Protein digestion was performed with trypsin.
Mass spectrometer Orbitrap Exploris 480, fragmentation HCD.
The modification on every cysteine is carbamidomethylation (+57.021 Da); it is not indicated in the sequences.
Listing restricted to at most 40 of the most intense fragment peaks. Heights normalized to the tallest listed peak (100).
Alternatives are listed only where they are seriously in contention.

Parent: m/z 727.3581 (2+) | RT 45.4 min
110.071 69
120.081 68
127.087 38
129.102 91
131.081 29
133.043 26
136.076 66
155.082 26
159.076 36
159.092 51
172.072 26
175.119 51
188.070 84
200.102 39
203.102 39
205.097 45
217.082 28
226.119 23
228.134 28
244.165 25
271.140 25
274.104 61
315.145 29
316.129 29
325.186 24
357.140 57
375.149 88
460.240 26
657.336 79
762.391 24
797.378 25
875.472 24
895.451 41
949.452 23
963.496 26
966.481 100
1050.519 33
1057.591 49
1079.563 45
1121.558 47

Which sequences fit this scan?
- TGDTIATHPGVAQW [99%]

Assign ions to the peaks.
immonium H (110.071) | int PG-28 (127.087) | a2 (131.081) | int PG (155.082) | b2 (159.076) | immonium W (159.092) | int AQ (200.102) | y1 (205.097) | int DT (217.082) | int GVA (228.134) | b3 (274.104) | y2-18 (315.145) | y2-17 (316.129) | int PGVA (325.186) | b4-18 (357.140) | b4 (375.149) | y6 (657.336) | b8 (797.378) | y9-17 (949.452) | y9 (966.481) | b11 (1050.519) | y10 (1079.563) | b12 (1121.558)